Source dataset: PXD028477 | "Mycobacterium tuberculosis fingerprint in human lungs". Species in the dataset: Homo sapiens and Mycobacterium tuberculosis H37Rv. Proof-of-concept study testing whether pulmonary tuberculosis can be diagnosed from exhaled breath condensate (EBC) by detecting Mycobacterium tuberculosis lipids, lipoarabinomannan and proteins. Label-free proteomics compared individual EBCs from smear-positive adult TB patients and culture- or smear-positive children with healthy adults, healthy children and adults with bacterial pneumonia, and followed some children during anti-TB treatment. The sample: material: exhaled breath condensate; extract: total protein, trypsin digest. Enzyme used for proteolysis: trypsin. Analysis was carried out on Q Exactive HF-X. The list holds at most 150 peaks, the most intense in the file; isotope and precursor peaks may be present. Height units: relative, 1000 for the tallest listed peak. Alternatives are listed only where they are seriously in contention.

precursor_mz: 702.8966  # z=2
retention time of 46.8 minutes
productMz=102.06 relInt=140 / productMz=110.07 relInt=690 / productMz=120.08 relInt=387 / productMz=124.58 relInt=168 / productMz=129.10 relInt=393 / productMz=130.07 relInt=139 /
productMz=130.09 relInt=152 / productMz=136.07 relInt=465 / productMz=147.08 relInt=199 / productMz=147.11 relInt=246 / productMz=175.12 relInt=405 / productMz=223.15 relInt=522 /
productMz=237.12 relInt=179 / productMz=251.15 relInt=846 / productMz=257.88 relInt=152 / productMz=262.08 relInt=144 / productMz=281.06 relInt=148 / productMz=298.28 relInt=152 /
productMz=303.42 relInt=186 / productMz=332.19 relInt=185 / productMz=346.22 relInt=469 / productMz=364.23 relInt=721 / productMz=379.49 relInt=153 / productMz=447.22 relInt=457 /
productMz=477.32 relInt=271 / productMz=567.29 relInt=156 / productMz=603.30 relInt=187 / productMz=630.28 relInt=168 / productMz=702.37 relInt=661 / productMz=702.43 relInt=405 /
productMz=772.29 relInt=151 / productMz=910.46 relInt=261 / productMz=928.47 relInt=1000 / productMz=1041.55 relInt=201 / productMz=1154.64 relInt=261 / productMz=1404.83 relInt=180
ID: HLIIPDLGVDGQK, probability 99%
Modified residues: none
Formula: C63H105N17O19
Precursor mass error: +1.0 ppm
Intensity explained: 59%
Bonds covered: 7 of 12
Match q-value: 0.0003
Organism: Mycobacterium tuberculosis
Explained peaks: 928.47 y9 | 251.15 b2 | 364.23 b3 | 110.07 imm(H) | 223.15 a2 | 346.22 b3-18 | 447.22 y4 | 129.10 y1-18 | 477.32 b4 | 1154.64 y11 | 910.46 y9-18 | 147.11 y1 | 1041.55 y10 | 603.30 y6 | 332.19 y3 | 130.09 y1-17